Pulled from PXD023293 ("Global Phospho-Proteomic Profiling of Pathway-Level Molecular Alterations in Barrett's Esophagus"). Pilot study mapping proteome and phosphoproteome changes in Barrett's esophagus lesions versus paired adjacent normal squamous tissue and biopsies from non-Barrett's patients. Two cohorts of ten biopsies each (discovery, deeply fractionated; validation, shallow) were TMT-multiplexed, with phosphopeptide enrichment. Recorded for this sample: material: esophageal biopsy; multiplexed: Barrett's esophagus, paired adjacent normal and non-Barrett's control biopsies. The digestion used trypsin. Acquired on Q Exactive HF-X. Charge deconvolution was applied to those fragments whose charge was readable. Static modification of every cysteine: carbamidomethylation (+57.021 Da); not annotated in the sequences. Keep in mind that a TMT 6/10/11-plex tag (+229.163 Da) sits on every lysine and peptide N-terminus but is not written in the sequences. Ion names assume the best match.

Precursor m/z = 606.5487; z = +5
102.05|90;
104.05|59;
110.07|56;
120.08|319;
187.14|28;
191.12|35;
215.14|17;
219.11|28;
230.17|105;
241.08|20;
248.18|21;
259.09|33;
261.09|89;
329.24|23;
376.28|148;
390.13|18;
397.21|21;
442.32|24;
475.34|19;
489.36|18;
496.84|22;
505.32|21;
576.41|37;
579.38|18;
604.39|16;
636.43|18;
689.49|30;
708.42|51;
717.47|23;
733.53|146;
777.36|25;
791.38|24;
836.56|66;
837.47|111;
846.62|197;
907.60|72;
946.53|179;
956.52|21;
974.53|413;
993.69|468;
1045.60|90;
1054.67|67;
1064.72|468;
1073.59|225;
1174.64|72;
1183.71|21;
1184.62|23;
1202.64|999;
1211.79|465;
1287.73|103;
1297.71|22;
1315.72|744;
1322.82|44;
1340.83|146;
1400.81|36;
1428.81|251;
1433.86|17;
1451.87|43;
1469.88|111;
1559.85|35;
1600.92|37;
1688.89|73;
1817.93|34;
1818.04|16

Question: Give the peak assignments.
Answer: y1 = 376.28, y2 = 733.53, y3 = 846.62, y4 = 993.69, y5 = 1064.72, y6 = 1211.79, y7 = 1340.83, y8 = 1469.88, y9 = 1600.92, b1 = 329.24, b2 = 442.32, b3 = 579.38, b4 = 708.42, b5 = 837.47, b6 = 974.53, b7 = 1073.59, b8 = 1202.64, b9 = 1315.72, b10 = 1428.81, b11 = 1559.85, b12 = 1688.89, b13 = 1817.93, y7-18 = 1322.82, y8-18 = 1451.87, b6-18 = 956.52, b8-18 = 1184.62, b9-18 = 1297.71, a6 = 946.53, a7 = 1045.60, a8 = 1174.64, a9 = 1287.73, a10 = 1400.81, int FA-28 = 191.12, int FA = 219.11, int EE-18 = 241.08, int EE = 259.09, int ME = 261.09, int MEE = 390.13, imm. E = 102.05, imm. M = 104.05, imm. H = 110.07, imm. F = 120.08, whole tag = 230.17

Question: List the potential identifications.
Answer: VLHEEHVELLMEEFAFLKK
Reliability: 99%